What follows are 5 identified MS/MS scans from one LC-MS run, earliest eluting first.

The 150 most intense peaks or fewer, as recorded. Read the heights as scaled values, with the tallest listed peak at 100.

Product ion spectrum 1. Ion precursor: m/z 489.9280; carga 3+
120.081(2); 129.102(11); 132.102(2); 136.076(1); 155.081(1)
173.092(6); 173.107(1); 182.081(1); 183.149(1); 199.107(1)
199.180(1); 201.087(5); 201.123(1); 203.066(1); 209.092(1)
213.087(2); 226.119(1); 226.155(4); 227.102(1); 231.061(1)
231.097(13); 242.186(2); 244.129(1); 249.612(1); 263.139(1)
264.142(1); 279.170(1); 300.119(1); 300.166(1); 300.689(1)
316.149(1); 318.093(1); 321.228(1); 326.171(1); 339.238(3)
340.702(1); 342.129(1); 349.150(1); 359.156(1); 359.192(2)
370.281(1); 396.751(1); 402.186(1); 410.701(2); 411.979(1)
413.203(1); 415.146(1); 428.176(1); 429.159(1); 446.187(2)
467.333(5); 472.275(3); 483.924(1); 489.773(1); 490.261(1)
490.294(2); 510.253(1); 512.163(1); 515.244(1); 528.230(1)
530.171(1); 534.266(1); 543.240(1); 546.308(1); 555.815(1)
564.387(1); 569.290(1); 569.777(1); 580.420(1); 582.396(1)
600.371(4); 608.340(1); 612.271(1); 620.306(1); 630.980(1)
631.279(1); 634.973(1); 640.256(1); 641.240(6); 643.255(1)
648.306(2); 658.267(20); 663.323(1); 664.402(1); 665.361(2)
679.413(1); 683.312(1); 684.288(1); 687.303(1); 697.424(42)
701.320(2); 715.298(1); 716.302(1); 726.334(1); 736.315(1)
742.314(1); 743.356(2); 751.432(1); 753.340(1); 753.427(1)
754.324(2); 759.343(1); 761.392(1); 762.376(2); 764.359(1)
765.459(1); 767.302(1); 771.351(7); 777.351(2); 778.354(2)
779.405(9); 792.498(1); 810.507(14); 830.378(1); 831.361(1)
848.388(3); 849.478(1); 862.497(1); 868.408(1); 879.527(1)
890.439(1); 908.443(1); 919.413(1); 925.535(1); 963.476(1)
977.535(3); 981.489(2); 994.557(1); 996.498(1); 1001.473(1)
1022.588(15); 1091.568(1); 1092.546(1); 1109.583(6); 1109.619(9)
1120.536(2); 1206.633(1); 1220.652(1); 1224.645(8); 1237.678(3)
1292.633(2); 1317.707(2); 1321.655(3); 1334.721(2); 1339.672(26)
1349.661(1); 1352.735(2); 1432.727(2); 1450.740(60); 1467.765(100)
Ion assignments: 231.097 is y2, 359.192 is y3, 472.275 is y4, 600.371 is y5, 300.689 is y5 2+, 697.424 is y6, 810.507 is y7, 925.535 is y8, 1022.588 is y9, 1109.619 is y10, 1224.645 is y11, 1339.672 is y12, 244.129 is b2, 359.156 is b3, 446.187 is b4, 543.240 is b5, 658.267 is b6, 771.351 is b7, 868.408 is b8, 996.498 is b9, 1109.583 is b10, 1237.678 is b11, 1334.721 is b12, 213.087 is y2-H2O, 679.413 is y6-H2O, 340.702 is y6-NH3 2+, 792.498 is y7-H2O, 396.751 is y7-H2O 2+, 546.308 is y10-H2O 2+, 1206.633 is y11-H2O, 1321.655 is y12-H2O, 226.119 is b2-H2O, 227.102 is b2-NH3, 342.129 is b3-NH3, 428.176 is b4-H2O, 429.159 is b4-NH3, 640.256 is b6-H2O, 641.240 is b6-NH3, 753.340 is b7-H2O, 754.324 is b7-NH3, 1091.568 is b10-H2O, 1092.546 is b10-NH3, 1220.652 is b11-NH3, 1317.707 is b12-NH3, 515.244 is a5, 743.356 is a7, 483.924 is parent-H2O 3+, 1467.765 is parent, 203.066 is int DS, 226.155 is int PK, 231.061 is int DD, 242.186 is int KL, 300.119 is int DSP, 318.093 is int DDS, 326.171 is int PDL, 339.238 is int LPK, 370.281 is int KLK, 413.203 is int SPDL, 415.146 is int DDSP, 467.333 is int PKLK, 564.387 is int PKLKP, 664.402 is int PDLPKL
ID: KDDSPDLPKLKPD
Certainty: 99%
Chemical formula: C64H106N16O23 | Monoisotopic mass: 1466.7617 Da | Share of listed intensity explained: 67% | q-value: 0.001
Likely interfering peptide: AENGKSNFL [z=2] - 132.102 is y1, 201.087 is b2, 279.170 is y2, 608.340 is y5, 665.361 is y6, 701.320 is b7, 779.405 is y7, 848.388 is b8, 908.443 is y8

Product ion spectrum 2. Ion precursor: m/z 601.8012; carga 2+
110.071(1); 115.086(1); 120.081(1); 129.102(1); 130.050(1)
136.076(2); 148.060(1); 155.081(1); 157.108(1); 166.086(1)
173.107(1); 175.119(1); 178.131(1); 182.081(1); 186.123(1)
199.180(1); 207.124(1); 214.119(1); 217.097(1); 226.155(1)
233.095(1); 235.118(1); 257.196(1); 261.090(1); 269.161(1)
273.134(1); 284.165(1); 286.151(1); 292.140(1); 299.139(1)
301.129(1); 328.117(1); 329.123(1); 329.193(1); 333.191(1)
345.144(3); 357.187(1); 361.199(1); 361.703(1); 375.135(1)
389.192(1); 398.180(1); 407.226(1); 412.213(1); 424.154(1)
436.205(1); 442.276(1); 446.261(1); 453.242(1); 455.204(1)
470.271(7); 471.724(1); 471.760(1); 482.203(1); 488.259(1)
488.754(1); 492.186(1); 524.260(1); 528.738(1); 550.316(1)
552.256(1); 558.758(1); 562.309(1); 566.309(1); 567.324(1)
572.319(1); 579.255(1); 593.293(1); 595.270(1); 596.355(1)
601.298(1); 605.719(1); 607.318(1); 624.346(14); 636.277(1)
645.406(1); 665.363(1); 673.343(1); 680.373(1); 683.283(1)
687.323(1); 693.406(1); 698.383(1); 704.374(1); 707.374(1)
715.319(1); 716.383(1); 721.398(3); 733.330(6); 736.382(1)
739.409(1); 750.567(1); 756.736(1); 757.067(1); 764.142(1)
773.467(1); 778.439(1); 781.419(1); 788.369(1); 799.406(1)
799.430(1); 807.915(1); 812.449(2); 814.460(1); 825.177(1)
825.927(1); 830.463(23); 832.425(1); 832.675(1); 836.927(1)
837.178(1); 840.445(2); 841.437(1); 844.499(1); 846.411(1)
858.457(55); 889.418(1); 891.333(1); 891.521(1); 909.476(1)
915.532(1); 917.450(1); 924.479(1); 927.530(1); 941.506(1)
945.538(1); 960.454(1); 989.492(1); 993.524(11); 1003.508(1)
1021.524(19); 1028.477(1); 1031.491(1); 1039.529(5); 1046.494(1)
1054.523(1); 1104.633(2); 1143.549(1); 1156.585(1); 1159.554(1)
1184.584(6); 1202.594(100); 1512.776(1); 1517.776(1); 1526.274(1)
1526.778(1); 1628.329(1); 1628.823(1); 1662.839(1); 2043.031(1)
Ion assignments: 182.081 is y1, 345.144 is y2, 482.203 is y3, 579.255 is y4, 636.277 is y5, 733.330 is y6, 846.411 is y7, 917.450 is y8, 1046.494 is y9, 286.151 is b2, 357.187 is b3, 470.271 is b4, 567.324 is b5, 284.165 is b5 2+, 624.346 is b6, 721.398 is b7, 361.199 is b7 2+, 858.457 is b8, 1021.524 is b9, 1028.477 is y9-H2O, 453.242 is b4-NH3, 607.318 is b6-NH3, 704.374 is b7-NH3, 840.445 is b8-H2O, 841.437 is b8-NH3, 1003.508 is b9-H2O, 329.193 is a3, 442.276 is a4, 596.355 is a6, 693.406 is a7, 830.463 is a8, 993.524 is a9, 593.293 is parent-NH3 2+, 1202.594 is parent, 155.081 is int PG, 207.124 is int PH-CO, 235.118 is int PH, 273.134 is int HY-CO, 292.140 is int GPH, 301.129 is int HY, 389.192 is int PGPH, 398.180 is int PHY, 455.204 is int GPHY, 552.256 is int PGPHY, 110.071 is immonium H, 136.076 is immonium Y, 361.703 is b7 2+ isotope
ID: REALPGPHYY
Certainty: 99%
Chemical formula: C56H79N15O15 | Monoisotopic mass: 1201.5880 Da | Share of listed intensity explained: 89% | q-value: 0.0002

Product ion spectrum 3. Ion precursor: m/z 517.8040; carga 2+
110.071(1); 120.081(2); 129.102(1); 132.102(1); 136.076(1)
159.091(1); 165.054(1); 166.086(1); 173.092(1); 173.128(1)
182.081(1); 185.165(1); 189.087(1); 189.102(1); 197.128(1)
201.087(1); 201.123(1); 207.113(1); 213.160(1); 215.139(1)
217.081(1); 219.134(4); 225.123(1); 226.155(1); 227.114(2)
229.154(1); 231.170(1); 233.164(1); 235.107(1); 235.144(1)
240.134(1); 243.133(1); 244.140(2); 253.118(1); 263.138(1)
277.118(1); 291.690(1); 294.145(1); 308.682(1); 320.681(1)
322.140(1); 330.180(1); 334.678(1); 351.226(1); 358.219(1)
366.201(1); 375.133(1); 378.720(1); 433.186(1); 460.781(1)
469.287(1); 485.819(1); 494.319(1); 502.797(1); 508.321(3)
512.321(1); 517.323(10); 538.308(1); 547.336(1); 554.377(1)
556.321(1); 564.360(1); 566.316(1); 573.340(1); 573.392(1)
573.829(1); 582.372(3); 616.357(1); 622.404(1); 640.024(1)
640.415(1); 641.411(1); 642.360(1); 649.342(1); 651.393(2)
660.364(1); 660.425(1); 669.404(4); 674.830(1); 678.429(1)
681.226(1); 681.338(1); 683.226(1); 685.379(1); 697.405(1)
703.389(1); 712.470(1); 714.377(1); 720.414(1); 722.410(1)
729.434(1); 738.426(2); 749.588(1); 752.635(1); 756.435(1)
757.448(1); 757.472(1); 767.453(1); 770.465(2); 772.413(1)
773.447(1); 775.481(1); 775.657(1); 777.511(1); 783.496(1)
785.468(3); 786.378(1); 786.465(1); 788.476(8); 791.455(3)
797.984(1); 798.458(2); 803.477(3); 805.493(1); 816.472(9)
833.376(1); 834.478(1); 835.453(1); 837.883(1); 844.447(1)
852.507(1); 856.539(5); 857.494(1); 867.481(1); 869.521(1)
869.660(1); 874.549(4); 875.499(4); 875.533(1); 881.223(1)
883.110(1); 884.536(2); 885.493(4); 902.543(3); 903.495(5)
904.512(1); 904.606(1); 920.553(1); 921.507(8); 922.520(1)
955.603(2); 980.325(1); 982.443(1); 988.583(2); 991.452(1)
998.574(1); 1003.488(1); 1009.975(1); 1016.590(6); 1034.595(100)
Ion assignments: 132.102 is y1, 219.134 is y2, 366.201 is y3, 566.316 is y5, 244.140 is b2, 469.287 is b4, 582.372 is b5, 291.690 is b5 2+, 669.404 is b6, 816.472 is b7, 903.495 is b8, 201.123 is y2-H2O, 227.114 is b2-NH3, 564.360 is b5-H2O, 651.393 is b6-H2O, 798.458 is b7-H2O, 885.493 is b8-H2O, 554.377 is a5, 641.411 is a6, 788.476 is a7, 1034.595 is parent, 322.140 is int SFS, 573.340 is int PKLSF, 120.081 is immonium F
ID: SRPKLSFSL
Certainty: 99%
Chemical formula: C47H79N13O13 | Monoisotopic mass: 1033.5920 Da | Share of listed intensity explained: 61% | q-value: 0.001

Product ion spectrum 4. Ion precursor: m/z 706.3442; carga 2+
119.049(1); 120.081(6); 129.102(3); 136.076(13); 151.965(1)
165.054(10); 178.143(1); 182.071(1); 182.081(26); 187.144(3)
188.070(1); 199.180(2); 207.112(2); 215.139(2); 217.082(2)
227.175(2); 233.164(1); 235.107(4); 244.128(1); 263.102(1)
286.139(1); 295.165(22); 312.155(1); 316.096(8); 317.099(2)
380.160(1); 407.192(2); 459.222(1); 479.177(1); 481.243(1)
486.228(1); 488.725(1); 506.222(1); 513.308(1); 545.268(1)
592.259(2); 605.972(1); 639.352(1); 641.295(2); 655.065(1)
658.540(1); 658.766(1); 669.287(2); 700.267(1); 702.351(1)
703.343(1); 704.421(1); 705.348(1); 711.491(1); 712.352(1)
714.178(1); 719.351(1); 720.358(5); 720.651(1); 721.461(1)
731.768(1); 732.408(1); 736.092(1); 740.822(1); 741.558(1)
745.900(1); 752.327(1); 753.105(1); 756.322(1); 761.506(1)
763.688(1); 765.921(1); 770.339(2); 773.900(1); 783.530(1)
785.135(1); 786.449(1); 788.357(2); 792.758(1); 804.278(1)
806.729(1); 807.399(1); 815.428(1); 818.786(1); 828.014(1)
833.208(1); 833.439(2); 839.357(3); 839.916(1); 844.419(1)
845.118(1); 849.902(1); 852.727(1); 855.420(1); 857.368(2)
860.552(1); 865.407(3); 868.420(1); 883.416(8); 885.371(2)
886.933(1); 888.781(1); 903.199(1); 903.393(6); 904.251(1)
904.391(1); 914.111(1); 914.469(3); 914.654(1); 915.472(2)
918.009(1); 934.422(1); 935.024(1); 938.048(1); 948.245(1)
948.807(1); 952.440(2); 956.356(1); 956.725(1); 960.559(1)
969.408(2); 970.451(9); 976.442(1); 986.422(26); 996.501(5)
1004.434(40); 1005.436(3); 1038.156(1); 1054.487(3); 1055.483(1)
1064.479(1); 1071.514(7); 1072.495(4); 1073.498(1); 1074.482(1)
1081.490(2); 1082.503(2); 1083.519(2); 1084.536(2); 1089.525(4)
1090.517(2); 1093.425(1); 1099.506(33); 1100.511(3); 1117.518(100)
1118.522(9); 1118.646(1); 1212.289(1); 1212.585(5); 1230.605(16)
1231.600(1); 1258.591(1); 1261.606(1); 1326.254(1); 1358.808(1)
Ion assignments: 182.081 is y1, 295.165 is y2, 235.107 is b2, 641.295 is b5, 788.357 is b6, 903.393 is b7, 1004.434 is b8, 1117.518 is b9, 1230.605 is b10, 996.501 is y8-H2O, 380.160 is b3-H2O, 885.371 is b7-H2O, 986.422 is b8-H2O, 1099.506 is b9-H2O, 1212.585 is b10-H2O, 207.112 is a2, 976.442 is a8, 1089.525 is a9, 187.144 is int TL-CO, 199.180 is int LL-CO, 215.139 is int TL, 217.082 is int DT, 227.175 is int LL, 244.128 is int KD, 263.102 is int DF, 407.192 is int YKD, 479.177 is int DFDT, 506.222 is int KDFD, 120.081 is immonium F, 136.076 is immonium Y, 904.391 is b7 isotope, 1005.436 is b8 isotope, 1100.511 is b9-H2O isotope, 1118.522 is b9 isotope, 1231.600 is b10 isotope
ID: FSYKDFDTLLY
Certainty: 99%
Chemical formula: C69H94N12O20 | Monoisotopic mass: 1410.6707 Da | Share of listed intensity explained: 66% | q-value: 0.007

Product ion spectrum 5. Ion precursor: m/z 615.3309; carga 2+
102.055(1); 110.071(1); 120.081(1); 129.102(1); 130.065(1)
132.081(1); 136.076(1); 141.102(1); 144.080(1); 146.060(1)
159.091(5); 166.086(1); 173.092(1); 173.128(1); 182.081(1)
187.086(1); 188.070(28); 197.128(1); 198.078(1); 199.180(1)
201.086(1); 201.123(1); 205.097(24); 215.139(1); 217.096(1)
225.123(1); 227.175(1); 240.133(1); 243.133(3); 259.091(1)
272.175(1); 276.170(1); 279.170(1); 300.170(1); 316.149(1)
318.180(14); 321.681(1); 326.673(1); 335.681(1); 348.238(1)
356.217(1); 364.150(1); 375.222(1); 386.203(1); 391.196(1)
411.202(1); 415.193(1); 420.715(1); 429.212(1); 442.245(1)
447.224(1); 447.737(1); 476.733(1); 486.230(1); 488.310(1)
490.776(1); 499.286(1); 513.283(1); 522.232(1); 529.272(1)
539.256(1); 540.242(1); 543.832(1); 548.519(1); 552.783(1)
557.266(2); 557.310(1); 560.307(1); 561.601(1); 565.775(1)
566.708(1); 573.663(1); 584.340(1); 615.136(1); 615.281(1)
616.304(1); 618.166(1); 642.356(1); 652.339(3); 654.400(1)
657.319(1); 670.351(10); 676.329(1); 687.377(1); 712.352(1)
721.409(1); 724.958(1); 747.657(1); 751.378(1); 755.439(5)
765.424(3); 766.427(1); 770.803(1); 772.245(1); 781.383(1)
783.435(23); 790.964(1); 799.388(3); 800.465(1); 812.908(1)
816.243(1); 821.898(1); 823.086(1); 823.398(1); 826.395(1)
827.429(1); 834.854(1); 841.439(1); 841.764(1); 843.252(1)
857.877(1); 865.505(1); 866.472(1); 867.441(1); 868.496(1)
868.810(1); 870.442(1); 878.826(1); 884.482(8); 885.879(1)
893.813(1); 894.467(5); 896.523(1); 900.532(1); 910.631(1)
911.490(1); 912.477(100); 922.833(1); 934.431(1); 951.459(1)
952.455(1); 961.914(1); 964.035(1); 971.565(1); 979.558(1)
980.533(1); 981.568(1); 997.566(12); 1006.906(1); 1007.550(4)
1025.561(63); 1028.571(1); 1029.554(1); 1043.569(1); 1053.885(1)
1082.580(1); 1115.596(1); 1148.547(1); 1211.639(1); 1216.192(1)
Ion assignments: 205.097 is y1, 318.180 is y2, 447.224 is y3, 560.307 is y4, 971.565 is y8, 259.091 is b2, 415.193 is b3, 486.230 is b4, 557.266 is b5, 670.351 is b6, 335.681 is b6 2+, 783.435 is b7, 912.477 is b8, 1025.561 is b9, 513.283 is b9 2+, 187.086 is y1-H2O, 300.170 is y2-H2O, 429.212 is y3-H2O, 539.256 is b5-H2O, 540.242 is b5-NH3, 652.339 is b6-H2O, 326.673 is b6-H2O 2+, 765.424 is b7-H2O, 894.467 is b8-H2O, 447.737 is b8-H2O 2+, 1007.550 is b9-H2O, 102.055 is a1, 529.272 is a5, 642.356 is a6, 755.439 is a7, 884.482 is a8, 997.566 is a9, 199.180 is int LL-CO, 215.139 is int LE-CO, 225.123 is int LE-H2O, 227.175 is int LL, 243.133 is int LE, 356.217 is int LLE, 159.091 is immonium W, 766.427 is b7-H2O isotope
ID: EERAALLELW
Certainty: 99%
Chemical formula: C56H88N14O17 | Monoisotopic mass: 1228.6452 Da | Share of listed intensity explained: 82% | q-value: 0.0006

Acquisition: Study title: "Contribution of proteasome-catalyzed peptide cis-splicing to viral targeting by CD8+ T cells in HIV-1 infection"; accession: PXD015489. The material is from Homo sapiens. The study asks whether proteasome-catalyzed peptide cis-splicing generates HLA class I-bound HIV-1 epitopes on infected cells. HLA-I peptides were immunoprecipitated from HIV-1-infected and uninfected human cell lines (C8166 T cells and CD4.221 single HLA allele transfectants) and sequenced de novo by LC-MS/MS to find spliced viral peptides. Sample conditions: strain: C8166; material: T cell line cells; treatment: uninfected; extract: HLA class I-bound peptides (W6/32 immunoprecipitation). The analysis was done without digesting the sample with a protease. The instrument used was Orbitrap Fusion Lumos.